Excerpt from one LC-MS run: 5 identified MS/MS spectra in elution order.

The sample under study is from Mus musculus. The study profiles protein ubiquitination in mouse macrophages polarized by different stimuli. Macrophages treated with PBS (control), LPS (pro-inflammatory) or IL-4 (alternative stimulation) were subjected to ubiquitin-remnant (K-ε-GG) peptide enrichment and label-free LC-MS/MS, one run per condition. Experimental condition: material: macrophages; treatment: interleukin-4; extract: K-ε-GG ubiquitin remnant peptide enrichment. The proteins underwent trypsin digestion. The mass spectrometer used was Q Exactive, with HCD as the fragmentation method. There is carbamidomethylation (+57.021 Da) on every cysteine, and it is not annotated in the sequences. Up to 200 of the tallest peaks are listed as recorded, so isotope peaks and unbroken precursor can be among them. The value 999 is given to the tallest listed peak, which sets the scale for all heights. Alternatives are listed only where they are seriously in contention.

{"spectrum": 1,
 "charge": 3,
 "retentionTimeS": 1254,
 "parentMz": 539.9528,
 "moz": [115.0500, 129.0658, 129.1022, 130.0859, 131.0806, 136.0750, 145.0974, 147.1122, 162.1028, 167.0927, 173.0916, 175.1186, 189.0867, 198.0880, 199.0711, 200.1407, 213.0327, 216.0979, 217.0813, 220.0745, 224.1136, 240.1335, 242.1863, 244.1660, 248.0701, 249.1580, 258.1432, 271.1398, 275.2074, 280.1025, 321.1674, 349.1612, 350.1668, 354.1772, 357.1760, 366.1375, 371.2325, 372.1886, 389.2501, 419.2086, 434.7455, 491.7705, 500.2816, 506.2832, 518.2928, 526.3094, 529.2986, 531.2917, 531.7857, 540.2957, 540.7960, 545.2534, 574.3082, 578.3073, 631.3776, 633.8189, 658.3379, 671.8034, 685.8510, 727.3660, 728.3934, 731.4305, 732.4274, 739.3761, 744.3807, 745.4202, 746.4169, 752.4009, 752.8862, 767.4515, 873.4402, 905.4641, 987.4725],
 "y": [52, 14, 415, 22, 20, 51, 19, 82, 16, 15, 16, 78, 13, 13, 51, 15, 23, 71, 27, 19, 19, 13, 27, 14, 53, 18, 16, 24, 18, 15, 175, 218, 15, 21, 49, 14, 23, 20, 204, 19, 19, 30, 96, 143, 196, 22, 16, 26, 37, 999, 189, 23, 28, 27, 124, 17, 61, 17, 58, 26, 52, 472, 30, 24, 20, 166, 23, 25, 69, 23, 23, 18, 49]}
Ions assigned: 147.1122 y1 +K, 389.2501 y2 +K[GG], 518.2928 y3 +E, 631.3776 y4 +L, 745.4202 y5 +N, 752.8862 y12^2+, 242.1863 b2 +IK, 371.2325 b3 +E, 529.2986 b5 +AS, 658.3379 b6 +E, 873.4402 b8 +SQ, 987.4725 b9 +N, 129.1022 y1-H2O, 130.0859 y1-NH3, 500.2816 y3-H2O, 728.3934 y5-NH3, 727.3660 b7-H2O, 357.1760 NLE internal, 746.4169 y5 13C
Peptide call: IKEASESQNLEK[GG]K
P(correct): 99%
Calculated monoisotopic mass: 1616.8370 Da
Mass error: -0.2 ppm
Protein's organism: Mus musculus
Order taken from the database: A4-S5, S7-Q8

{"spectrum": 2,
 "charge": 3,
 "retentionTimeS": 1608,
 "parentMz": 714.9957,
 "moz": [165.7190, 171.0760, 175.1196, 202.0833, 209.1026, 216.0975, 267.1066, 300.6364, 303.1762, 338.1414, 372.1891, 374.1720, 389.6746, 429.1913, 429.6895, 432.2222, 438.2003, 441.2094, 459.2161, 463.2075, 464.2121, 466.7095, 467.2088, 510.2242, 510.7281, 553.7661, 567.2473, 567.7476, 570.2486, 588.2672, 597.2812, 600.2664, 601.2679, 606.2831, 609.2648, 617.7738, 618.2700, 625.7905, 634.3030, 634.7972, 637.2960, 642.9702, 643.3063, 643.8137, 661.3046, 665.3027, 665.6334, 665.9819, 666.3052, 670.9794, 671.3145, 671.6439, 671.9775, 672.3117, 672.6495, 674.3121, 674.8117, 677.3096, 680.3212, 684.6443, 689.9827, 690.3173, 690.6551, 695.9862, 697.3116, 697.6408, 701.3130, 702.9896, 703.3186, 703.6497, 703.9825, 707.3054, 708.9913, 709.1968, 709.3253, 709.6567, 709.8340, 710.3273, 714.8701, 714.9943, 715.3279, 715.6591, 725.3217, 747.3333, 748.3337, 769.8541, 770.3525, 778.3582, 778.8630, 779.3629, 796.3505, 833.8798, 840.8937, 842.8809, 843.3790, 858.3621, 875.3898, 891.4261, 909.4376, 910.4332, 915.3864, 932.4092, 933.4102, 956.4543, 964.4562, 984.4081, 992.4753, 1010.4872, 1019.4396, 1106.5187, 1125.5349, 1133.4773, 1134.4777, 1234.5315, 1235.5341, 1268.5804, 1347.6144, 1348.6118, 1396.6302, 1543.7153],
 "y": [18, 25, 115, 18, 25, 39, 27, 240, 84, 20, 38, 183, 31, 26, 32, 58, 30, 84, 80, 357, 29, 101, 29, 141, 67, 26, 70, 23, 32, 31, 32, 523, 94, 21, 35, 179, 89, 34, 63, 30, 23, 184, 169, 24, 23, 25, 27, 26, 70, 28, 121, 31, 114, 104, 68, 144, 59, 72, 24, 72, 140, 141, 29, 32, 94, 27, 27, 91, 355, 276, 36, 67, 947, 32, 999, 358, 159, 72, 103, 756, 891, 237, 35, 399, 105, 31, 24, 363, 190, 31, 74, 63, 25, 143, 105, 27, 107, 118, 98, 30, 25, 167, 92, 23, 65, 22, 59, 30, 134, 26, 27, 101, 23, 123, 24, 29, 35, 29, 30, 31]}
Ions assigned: 175.1196 y1 +R, 303.1762 y2 +Q, 463.2075 y3 +C, 600.2664 y4 +H, 300.6364 y4^2+, 747.3333 y5 +F, 374.1720 y5^2+, 875.3898 y6 +Q, 438.2003 y6^2+, 932.4092 y7 +G, 466.7095 y7^2+, 1019.4396 y8 +S, 510.2242 y8^2+, 1133.4773 y9 +N, 567.2473 y9^2+, 1234.5315 y10 +T, 617.7738 y10^2+, 1347.6144 y11 +I, 674.3121 y11^2+, 778.3582 y13^2+ +HA, 842.8809 y14^2+ +E, 642.9702 y15^3+ +K[GG], 671.9775 y16^3+ +S, 459.2161 b3 +ESK[GG], 588.2672 b4 +E, 725.3217 b5 +H, 796.3505 b6 +A, 909.4376 b7 +I, 1010.4872 b8 +T, 606.2831 b10^2+ +NS, 1268.5804 b11 +G, 1396.6302 b12 +Q, 1543.7153 b13 +F, 840.8937 b14^2+ +H, 858.3621 y6-NH3, 429.6895 y6-NH3^2+, 915.3864 y7-NH3, 609.2648 y10-NH3^2+, 665.3027 y11-H2O^2+, 701.3130 y12-NH3^2+, 769.8541 y13-NH3^2+, 833.8798 y14-H2O^2+, 441.2094 b3-H2O, 570.2486 b4-H2O, 707.3054 b5-H2O, 389.6746 b6-H2O^2+, 891.4261 b7-H2O, 992.4753 b8-H2O, 1106.5187 b9-H2O, 553.7661 b9-H2O^2+, 597.2812 b10-H2O^2+, 625.7905 b11-H2O^2+, 708.9913 prec-H2O^3+, 714.9943 prec^3+, 202.0833 NS internal, 209.1026 HA internal, 216.0975 TN internal, 267.1066 EH internal, 372.1891 K[GG]E internal, 464.2121 y3 13C, 467.2088 y7^2+ 13C, 510.7281 y8^2+ 13C, 567.7476 y9^2+ 13C, 601.2679 y4 13C, 618.2700 y10^2+ 13C, 643.3063 y15^3+ 13C, 672.3117 y16^3+ 13C, 672.6495 y16^3+ 13C2, 674.8117 y11^2+ 13C, 709.3253 prec-H2O^3+ 13C, 709.6567 prec-H2O^3+ 13C2, 715.3279 prec^3+ 13C, 715.6591 prec^3+ 13C2, 748.3337 y5 13C, 770.3525 y13-NH3^2+ 13C, 778.8630 y13^2+ 13C, 779.3629 y13^2+ 13C2, 843.3790 y14^2+ 13C, 910.4332 b7 13C, 933.4102 y7 13C, 1134.4777 y9 13C, 1235.5341 y10 13C, 1348.6118 y11 13C
Peptide call: ESK[GG]EHAITNSGQFHCQR
P(correct): 99%
Calculated monoisotopic mass: 2141.9661 Da
Mass error: -0.4 ppm
Protein's organism: Mus musculus
Order taken from the database: none

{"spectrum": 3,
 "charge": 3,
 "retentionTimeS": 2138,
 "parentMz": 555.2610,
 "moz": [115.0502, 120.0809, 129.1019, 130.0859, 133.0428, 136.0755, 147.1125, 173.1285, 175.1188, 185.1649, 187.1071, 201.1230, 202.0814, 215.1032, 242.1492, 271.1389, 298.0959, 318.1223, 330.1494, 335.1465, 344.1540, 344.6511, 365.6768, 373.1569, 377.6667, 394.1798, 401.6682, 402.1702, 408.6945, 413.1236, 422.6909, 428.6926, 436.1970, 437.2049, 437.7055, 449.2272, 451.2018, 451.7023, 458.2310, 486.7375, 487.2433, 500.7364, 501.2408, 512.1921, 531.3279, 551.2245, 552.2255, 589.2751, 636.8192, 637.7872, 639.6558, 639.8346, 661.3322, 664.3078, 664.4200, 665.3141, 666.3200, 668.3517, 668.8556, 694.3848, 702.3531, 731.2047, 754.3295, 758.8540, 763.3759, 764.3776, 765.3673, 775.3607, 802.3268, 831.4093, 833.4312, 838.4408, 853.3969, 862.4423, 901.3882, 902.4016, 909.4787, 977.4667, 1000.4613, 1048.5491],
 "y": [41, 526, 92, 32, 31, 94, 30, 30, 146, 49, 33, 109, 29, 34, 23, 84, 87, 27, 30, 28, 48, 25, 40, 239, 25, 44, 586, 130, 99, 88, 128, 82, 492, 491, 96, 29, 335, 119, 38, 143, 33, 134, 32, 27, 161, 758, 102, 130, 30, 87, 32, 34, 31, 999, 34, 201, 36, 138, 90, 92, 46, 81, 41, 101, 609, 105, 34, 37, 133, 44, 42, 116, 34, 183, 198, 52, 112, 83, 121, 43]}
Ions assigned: 175.1188 y1 +R, 335.1465 y2 +C, 436.1970 y3 +T, 551.2245 y4 +D, 664.3078 y5 +I, 763.3759 y6 +V, 862.4423 y7 +V, 977.4667 y8 +D, 637.7872 y10^2+ +CH, 758.8540 y11^2+ +K[GG], 344.1540 b4^2+, 802.3268 b5 +D, 401.6682 b5^2+, 901.3882 b6 +V, 451.2018 b6^2+, 1000.4613 b7 +V, 500.7364 b7^2+, 318.1223 y2-NH3, 187.1071 DV-CO internal, 215.1032 DV internal, 298.0959 CH internal, 413.1236 CHD internal, 512.1921 CHDV internal, 120.0809 F immonium, 133.0428 C(cam) immonium, 402.1702 b5^2+ 13C, 451.7023 b6^2+ 13C, 501.2408 b7^2+ 13C, 552.2255 y4 13C, 665.3141 y5 13C, 666.3200 y5 13C2, 764.3776 y6 13C
Peptide call: FK[GG]CHDVVIDTCR
P(correct): 99%
Calculated monoisotopic mass: 1662.7606 Da
Mass error: +0.3 ppm
Protein's organism: Mus musculus
Order taken from the database: C3-H4

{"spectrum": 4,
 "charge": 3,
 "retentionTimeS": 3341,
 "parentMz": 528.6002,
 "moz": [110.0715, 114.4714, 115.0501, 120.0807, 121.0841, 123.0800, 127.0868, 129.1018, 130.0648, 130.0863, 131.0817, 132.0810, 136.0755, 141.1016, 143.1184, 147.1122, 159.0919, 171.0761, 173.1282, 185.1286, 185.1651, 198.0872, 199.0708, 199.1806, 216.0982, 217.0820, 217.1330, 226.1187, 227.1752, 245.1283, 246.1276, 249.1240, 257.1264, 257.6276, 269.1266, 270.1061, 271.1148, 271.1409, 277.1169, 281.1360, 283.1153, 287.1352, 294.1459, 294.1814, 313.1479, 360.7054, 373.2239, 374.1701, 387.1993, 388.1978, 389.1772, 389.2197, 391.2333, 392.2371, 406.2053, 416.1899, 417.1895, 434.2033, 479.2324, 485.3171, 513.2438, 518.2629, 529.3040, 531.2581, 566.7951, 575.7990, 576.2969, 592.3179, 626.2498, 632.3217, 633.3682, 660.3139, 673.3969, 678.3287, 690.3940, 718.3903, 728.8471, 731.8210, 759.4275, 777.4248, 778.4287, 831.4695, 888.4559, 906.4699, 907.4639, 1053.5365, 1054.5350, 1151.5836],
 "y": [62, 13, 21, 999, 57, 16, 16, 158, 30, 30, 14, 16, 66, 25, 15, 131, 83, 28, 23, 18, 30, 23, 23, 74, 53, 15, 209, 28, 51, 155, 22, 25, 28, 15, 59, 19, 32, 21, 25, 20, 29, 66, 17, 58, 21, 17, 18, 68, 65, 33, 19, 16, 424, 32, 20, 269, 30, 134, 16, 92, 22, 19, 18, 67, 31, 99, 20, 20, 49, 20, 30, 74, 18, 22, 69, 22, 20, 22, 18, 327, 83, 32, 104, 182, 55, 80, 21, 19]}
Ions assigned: 147.1122 y1 +K, 294.1814 y2 +F, 391.2333 y3 +P, 633.3682 y4 +K[GG], 690.3940 y5 +G, 777.4248 y6 +S, 389.2197 y6^2+, 906.4699 y7 +E, 1053.5365 y8 +F, 575.7990 y9^2+ +P, 216.0982 b2 +QS, 287.1352 b3 +A, 434.2033 b4 +F, 531.2581 b5 +P, 678.3287 b6 +F, 129.1018 y1-H2O, 130.0863 y1-NH3, 373.2239 y3-H2O, 888.4559 y7-H2O, 518.2629 y8-H2O^2+, 566.7951 y9-H2O^2+, 198.0872 b2-H2O, 199.0708 b2-NH3, 269.1266 b3-H2O, 270.1061 b3-NH3, 416.1899 b4-H2O, 513.2438 b5-H2O, 660.3139 b6-H2O, 217.0820 ES internal, 217.1330 FP-CO internal, 245.1283 FP internal, 249.1240 FE-CO internal, 277.1169 FE internal, 374.1701 PFE internal, 387.1993 SGK[GG] internal, 120.0807 F immonium, 121.0841 F immonium 13C, 392.2371 y3 13C, 417.1895 b4-H2O 13C, 576.2969 y9^2+ 13C, 778.4287 y6 13C, 1054.5350 y8 13C
Peptide call: QSAFPFESGK[GG]PFK
P(correct): 99%
Calculated monoisotopic mass: 1582.7780 Da
Mass error: +0.5 ppm
Protein's organism: Mus musculus
Order taken from the database: Q1-S2

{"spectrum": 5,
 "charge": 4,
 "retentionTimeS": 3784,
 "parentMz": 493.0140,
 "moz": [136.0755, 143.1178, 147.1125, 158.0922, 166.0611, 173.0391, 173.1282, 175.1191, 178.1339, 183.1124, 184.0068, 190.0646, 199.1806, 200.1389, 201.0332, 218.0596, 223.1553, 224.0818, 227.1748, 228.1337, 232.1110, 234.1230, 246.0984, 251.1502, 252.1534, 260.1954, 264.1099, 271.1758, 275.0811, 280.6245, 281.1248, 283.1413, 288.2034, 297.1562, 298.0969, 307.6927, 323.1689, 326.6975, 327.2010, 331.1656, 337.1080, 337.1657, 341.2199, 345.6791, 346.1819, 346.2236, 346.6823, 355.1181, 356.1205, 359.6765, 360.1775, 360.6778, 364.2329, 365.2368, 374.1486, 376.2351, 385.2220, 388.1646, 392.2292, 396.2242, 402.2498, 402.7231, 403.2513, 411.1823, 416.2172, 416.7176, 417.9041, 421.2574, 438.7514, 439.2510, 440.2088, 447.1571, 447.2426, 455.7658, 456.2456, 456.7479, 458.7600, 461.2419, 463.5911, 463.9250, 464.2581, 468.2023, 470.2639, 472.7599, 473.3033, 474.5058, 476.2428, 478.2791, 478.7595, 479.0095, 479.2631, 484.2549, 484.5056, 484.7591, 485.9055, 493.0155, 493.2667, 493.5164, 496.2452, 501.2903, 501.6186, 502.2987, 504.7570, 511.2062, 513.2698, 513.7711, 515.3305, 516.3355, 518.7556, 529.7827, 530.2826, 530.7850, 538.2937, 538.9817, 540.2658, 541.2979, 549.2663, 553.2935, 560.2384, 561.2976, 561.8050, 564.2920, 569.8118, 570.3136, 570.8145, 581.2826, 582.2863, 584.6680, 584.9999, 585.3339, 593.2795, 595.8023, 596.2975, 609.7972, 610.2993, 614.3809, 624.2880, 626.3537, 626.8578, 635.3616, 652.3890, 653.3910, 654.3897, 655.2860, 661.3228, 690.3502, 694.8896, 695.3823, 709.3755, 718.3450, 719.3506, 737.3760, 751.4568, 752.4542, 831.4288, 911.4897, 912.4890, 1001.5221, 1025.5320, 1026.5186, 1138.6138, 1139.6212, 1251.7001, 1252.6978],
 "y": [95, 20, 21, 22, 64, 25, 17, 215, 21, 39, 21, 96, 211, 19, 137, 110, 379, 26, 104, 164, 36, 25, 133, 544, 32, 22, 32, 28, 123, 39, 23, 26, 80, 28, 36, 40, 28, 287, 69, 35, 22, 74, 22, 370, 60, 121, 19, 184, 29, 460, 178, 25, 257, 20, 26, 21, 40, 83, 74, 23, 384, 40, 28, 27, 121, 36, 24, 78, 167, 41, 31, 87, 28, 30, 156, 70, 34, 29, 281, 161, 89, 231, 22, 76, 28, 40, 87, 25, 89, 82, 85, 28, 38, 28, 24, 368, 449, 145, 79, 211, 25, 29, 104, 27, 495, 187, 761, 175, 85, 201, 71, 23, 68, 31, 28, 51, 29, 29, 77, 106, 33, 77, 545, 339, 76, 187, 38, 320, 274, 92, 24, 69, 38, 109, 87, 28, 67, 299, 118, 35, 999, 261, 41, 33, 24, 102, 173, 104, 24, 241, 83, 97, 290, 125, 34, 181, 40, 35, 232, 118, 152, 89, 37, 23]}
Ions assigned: 175.1191 y1 +R, 288.2034 y2 +L, 402.2498 y3 +N, 515.3305 y4 +L, 652.3890 y5 +H, 326.6975 y5^2+, 751.4568 y6 +V, 376.2351 y6^2+, 911.4897 y7 +C, 456.2456 y7^2+, 1025.5320 y8 +N, 513.2698 y8^2+, 1138.6138 y9 +L, 569.8118 y9^2+, 1251.7001 y10 +I, 626.3537 y10^2+, 417.9041 y10^3+, 694.8896 y11^2+ +H, 463.5911 y11^3+, 501.2903 y12^3+ +L, 538.9817 y13^3+ +L, 584.6680 y14^3+ +H, 438.7514 y14^4+, 478.7595 y15^4+ +C, 218.0596 b2 +GC, 355.1181 b3 +H, 468.2023 b4 +L, 581.2826 b5 +L, 718.3450 b6 +H, 359.6765 b6^2+, 831.4288 b7 +I, 416.2172 b7^2+, 472.7599 b8^2+ +L, 529.7827 b9^2+ +N, 609.7972 b10^2+ +C, 158.0922 y1-NH3, 271.1758 y2-NH3, 385.2220 y3-NH3, 635.3616 y5-NH3, 504.7570 y8-NH3^2+, 561.2976 y9-NH3^2+, 337.1080 b3-H2O, 190.0646 a2, 440.2088 a4, 553.2935 a5, 690.3502 a6, 493.0155 prec^4+, 199.1806 LL-CO internal, 200.1389 LN-CO internal, 223.1553 HL-CO internal, 227.1748 LL internal, 228.1337 LN internal, 251.1502 HL internal, 275.0811 NC internal, 298.0969 CH internal, 341.2199 ILN internal, 364.2329 HLL internal, 374.1486 NCV internal, 388.1646 LNC internal, 411.1823 CHL internal, 478.2791 HILN internal, 511.2062 NCVH internal, 252.1534 HL internal 13C, 327.2010 y5^2+ 13C, 356.1205 b3 13C, 360.1775 b6^2+ 13C, 360.6778 b6^2+ 13C2, 365.2368 HLL internal 13C, 403.2513 y3 13C, 416.7176 b7^2+ 13C, 456.7479 y7^2+ 13C, 463.9250 y11^3+ 13C, 464.2581 y11^3+ 13C2, 479.0095 y15^4+ 13C, 479.2631 y15^4+ 13C2, 493.2667 prec^4+ 13C, 493.5164 prec^4+ 13C2, 513.7711 y8^2+ 13C, 516.3355 y4 13C, 530.2826 b9^2+ 13C, 530.7850 b9^2+ 13C2, 570.3136 y9^2+ 13C, 570.8145 y9^2+ 13C2, 582.2863 b5 13C, 584.9999 y14^3+ 13C, 585.3339 y14^3+ 13C2, 610.2993 b10^2+ 13C, 626.8578 y10^2+ 13C, 653.3910 y5 13C, 654.3897 y5 13C2, 719.3506 b6 13C, 752.4542 y6 13C, 912.4890 y7 13C, 1139.6212 y9 13C, 1252.6978 y10 13C
Peptide call: GCHLLHILNCVHLNLR
P(correct): 99%
Calculated monoisotopic mass: 1968.0298 Da
Mass error: -1.5 ppm
Protein's organism: Mus musculus
Order taken from the database: none